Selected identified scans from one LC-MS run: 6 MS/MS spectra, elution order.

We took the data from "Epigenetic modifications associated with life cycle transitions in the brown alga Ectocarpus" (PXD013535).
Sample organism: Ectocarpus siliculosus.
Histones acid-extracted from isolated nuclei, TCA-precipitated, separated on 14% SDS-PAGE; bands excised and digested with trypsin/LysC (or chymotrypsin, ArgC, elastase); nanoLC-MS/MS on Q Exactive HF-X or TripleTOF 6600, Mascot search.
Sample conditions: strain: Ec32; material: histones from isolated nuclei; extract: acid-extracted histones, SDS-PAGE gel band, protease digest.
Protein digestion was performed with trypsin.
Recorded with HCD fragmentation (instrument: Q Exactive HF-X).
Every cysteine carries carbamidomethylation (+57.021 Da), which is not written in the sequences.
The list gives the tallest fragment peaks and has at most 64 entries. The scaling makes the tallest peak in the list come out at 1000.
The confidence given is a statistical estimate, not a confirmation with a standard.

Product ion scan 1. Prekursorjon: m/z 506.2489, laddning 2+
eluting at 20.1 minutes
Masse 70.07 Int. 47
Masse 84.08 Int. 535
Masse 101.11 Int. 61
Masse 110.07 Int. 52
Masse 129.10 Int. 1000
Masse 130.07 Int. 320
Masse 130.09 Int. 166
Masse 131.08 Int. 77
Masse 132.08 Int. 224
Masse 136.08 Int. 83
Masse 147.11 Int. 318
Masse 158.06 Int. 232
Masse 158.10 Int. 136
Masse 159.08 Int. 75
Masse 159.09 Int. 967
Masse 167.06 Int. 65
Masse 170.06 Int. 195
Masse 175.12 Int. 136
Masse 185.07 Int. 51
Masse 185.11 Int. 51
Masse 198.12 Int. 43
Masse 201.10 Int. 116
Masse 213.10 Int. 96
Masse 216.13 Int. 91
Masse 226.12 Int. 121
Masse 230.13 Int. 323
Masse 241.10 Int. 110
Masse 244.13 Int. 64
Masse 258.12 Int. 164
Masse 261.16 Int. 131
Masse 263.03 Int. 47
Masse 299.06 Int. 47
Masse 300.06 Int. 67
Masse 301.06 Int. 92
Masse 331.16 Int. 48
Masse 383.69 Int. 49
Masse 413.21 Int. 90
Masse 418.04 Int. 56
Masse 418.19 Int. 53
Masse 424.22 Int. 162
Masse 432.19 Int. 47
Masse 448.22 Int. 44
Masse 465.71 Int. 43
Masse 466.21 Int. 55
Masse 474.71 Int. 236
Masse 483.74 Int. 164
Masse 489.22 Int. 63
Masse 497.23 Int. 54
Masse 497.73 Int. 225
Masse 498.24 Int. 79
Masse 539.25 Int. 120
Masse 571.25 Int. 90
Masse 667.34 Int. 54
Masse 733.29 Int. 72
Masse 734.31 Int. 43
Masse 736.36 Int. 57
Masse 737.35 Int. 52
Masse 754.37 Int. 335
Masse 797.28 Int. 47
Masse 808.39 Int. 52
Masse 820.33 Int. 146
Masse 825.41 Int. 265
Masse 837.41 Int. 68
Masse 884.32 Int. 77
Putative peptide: WASKDYNK
ID confidence: 99%
Annotation: 84.08 is imm. K-17 | 101.11 is imm. K | 129.10 is y1-18 | 130.09 is y1-17 | 131.08 is internal-AS-28 | 136.08 is imm. Y | 147.11 is y1 | 159.08 is internal-AS | 159.09 is imm. W | 198.12 is internal-SK-18 | 216.13 is internal-SK | 230.13 is a2 | 244.13 is y2-17 | 258.12 is b2 | 261.16 is y2 | 331.16 is internal-SKD | 413.21 is y7^2 | 424.22 is y3 | 539.25 is y4 | 571.25 is b5-17 | 667.34 is y5 | 734.31 is b6-17 | 736.36 is y6-18 | 737.35 is y6-17 | 754.37 is y6 | 808.39 is y7-17 | 825.41 is y7

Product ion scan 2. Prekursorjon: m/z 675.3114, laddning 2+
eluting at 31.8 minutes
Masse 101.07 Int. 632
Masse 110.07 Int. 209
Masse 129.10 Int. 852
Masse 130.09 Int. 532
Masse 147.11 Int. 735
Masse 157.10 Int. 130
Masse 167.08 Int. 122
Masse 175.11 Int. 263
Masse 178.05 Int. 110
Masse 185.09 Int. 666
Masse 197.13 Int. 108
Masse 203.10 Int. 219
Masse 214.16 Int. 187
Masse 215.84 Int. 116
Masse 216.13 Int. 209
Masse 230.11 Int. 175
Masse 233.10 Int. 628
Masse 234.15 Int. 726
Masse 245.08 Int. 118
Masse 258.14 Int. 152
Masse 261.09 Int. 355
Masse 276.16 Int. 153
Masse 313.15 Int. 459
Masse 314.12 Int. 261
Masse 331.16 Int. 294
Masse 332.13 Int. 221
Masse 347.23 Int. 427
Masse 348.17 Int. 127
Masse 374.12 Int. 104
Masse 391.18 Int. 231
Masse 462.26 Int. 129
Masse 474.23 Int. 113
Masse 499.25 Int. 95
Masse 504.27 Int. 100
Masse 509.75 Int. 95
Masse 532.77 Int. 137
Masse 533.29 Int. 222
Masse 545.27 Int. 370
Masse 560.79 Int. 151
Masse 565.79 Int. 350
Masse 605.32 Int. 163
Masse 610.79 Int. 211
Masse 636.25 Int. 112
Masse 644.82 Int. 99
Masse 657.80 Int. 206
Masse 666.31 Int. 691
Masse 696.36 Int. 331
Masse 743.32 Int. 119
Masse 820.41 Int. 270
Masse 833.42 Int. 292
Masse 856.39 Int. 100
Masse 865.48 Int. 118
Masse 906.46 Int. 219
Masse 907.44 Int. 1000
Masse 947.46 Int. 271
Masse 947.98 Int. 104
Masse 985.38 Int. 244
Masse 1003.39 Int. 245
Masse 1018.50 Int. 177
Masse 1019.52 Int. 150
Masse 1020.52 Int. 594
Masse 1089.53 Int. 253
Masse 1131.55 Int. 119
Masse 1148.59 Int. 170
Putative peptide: EMAANHYADLSK
ID confidence: 99%
Annotation: 110.07 is imm. H | 129.10 is y1-18 | 130.09 is y1-17 | 147.11 is y1 | 216.13 is y2-18 | 233.10 is a2 | 234.15 is y2 | 261.09 is b2 | 314.12 is b3-18 | 332.13 is b3 | 347.23 is y3 | 462.26 is y4 | 474.23 is y8^2 | 509.75 is y9^2 | 533.29 is y5 | 545.27 is y10^2 | 610.79 is y11^2 | 636.25 is b6-18 | 666.31 is parent-18^2 | 696.36 is y6 | 833.42 is y7 | 947.46 is y8 | 985.38 is b9-18 | 1003.39 is b9 | 1018.50 is y9 | 1089.53 is y10

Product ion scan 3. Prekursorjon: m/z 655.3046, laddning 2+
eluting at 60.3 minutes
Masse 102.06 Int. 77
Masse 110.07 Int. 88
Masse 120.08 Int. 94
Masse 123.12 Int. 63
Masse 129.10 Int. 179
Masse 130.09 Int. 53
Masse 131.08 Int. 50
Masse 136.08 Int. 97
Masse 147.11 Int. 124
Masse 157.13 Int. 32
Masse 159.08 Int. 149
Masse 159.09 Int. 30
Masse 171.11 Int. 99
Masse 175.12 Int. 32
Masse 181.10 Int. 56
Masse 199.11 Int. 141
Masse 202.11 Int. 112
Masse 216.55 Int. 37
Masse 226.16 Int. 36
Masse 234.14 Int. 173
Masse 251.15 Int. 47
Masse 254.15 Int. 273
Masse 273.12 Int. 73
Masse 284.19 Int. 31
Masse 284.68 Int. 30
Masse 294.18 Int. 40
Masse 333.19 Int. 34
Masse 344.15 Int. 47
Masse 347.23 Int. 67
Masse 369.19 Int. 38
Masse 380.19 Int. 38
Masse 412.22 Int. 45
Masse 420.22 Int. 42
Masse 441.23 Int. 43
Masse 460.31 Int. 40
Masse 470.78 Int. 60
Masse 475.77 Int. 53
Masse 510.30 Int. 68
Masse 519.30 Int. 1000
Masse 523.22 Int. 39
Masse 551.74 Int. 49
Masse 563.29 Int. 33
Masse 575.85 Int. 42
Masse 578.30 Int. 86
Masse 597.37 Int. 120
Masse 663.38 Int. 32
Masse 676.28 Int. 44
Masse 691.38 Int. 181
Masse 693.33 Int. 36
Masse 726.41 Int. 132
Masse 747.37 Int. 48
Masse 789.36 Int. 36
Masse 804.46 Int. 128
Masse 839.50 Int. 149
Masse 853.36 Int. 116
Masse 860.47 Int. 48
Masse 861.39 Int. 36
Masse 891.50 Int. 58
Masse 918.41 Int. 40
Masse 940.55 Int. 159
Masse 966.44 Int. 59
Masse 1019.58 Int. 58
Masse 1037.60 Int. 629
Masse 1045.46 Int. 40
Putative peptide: TGNALCSWSWK
ID confidence: 90%
Annotation: 129.10 is y1-18 | 130.09 is y1-17 | 131.08 is a2 | 147.11 is y1 | 159.08 is b2 | 159.09 is imm. W | 273.12 is b3 | 333.19 is y2 | 344.15 is b4 | 420.22 is y3 | 693.33 is y5 | 853.36 is y6 | 966.44 is y7
Likely interfering peptide: ASIPTIEHLLSK/2 at m/z 654.88, with 234.14 is y2 | 347.23 is y3 | 460.31 is y4 | 597.37 is y5 | 726.41 is y6 | 839.50 is y7 | 940.55 is y8

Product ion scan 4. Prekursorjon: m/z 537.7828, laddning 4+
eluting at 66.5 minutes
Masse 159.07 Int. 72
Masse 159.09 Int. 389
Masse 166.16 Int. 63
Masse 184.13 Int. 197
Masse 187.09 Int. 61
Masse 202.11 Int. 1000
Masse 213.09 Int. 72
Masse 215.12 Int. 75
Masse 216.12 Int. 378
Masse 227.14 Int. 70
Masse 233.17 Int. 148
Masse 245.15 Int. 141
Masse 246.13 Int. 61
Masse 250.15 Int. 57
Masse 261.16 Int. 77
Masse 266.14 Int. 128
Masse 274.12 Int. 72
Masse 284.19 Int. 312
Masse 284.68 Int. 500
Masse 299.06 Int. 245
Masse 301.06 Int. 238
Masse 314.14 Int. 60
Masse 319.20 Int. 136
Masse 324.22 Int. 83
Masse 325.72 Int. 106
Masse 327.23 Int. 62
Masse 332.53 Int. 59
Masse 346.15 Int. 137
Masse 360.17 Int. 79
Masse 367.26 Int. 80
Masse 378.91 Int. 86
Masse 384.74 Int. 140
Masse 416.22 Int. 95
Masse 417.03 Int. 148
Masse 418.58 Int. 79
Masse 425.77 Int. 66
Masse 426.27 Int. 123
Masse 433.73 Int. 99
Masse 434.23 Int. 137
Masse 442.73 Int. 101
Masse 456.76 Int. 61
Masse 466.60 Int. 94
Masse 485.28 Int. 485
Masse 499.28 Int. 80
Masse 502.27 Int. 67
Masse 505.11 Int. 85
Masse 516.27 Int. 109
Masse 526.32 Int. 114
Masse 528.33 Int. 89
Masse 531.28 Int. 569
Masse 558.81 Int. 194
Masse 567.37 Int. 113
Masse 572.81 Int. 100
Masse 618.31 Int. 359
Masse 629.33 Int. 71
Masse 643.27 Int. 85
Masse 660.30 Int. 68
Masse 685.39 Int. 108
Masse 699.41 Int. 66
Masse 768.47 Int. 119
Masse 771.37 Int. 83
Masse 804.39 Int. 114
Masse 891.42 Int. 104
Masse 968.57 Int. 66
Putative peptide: DGREANKLIFISWSPDTAK
ID confidence: 99%
Annotation: 159.09 is imm. W | 266.14 is y5^2 | 314.14 is internal-PDT | 319.20 is y3 | 416.22 is y4-18 | 433.73 is b8-18^2 | 434.23 is y4 | 442.73 is b8^2 | 499.28 is b9^2 | 531.28 is y5 | 572.81 is b10^2 | 618.31 is y6 | 643.27 is b6 | 771.37 is b7 | 804.39 is y7 | 891.42 is y8

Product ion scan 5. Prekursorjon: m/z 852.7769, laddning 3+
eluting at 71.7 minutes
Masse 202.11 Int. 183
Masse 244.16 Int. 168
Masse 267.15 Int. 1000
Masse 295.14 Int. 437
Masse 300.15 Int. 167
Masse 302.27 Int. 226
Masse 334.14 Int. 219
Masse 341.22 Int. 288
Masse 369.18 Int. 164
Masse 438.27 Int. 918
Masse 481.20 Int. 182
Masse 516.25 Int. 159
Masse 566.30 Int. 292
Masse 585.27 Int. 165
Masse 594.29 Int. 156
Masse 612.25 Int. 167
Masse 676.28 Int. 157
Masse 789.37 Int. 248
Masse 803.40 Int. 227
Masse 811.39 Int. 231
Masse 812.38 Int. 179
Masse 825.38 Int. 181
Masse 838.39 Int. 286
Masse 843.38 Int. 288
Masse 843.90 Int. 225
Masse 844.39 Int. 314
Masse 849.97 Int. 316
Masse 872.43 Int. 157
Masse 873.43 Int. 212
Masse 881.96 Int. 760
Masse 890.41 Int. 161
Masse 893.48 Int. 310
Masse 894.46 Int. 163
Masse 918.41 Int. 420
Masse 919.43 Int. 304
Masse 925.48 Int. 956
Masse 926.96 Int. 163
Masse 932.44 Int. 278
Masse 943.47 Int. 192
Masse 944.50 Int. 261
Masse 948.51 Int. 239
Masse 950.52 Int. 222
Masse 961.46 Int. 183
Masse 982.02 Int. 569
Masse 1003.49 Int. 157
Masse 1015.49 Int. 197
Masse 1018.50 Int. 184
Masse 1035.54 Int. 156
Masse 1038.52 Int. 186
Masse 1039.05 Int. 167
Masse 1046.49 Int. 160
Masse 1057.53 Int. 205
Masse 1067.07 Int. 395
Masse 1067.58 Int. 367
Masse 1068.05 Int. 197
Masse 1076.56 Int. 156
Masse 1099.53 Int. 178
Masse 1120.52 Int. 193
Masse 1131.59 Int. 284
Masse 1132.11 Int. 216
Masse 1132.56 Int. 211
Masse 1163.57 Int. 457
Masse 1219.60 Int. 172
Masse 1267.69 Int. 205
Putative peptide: FFEGLLSPVNTAGM[Oxidation]KGPEINPPPK
ID confidence: 90%
Annotation: 244.16 is y2 | 267.15 is a2 | 295.14 is b2 | 300.15 is internal-EGL | 334.14 is internal-FEG | 341.22 is y3 | 438.27 is y4 | 481.20 is b4 | 566.30 is a5 | 594.29 is b5 | 873.43 is b17-17^2 | 881.96 is b17^2 | 893.48 is y18-64^2 | 925.48 is y18^2 | 948.51 is y9 | 982.02 is y19^2 | 1067.07 is y21^2 | 1131.59 is y22^2

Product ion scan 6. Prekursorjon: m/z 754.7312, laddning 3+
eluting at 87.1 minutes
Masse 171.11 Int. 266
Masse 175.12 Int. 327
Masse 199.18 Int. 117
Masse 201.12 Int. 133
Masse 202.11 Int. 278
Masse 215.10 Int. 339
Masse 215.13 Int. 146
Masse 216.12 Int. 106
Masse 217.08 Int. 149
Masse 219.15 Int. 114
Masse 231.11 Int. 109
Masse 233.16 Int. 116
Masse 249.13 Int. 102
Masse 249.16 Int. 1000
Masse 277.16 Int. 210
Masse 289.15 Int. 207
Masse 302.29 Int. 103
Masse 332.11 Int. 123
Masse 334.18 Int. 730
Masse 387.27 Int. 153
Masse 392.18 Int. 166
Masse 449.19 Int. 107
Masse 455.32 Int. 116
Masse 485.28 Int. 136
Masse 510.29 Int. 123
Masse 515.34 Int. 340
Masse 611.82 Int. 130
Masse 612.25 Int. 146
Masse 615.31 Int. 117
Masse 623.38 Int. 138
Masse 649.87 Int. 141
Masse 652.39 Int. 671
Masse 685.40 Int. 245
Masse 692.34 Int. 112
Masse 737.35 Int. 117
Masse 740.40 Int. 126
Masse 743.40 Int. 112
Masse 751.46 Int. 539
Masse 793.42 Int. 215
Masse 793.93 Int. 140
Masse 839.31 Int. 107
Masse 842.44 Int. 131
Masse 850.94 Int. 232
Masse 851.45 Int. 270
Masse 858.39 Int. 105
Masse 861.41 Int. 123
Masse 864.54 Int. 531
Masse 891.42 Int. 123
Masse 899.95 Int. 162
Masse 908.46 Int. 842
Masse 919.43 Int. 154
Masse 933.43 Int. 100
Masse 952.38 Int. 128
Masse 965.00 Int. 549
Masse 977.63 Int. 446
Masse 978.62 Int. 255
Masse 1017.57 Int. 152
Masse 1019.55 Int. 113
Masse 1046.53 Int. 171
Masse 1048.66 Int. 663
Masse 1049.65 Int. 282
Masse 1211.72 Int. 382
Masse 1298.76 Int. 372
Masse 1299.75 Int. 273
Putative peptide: GIYIDDTDASYALLVHQVLR
ID confidence: 99%
Annotation: 171.11 is b2 | 175.12 is y1 | 217.08 is internal-DT | 249.16 is internal-IY-28 | 277.16 is internal-IY | 332.11 is internal-DDT | 334.18 is b3 | 387.27 is y3 | 392.18 is internal-YID | 515.34 is y4 | 649.87 is y11^2 | 652.39 is y5 | 685.40 is y12^2 | 751.46 is y6 | 842.44 is y15-17^2 | 850.94 is y15^2 | 851.45 is y15^2 13C | 864.54 is y7 | 899.95 is y16-17^2 | 908.46 is y16^2 | 965.00 is y17^2 | 977.63 is y8 | 1046.53 is y18^2 | 1048.66 is y9 | 1211.72 is y10 | 1298.76 is y11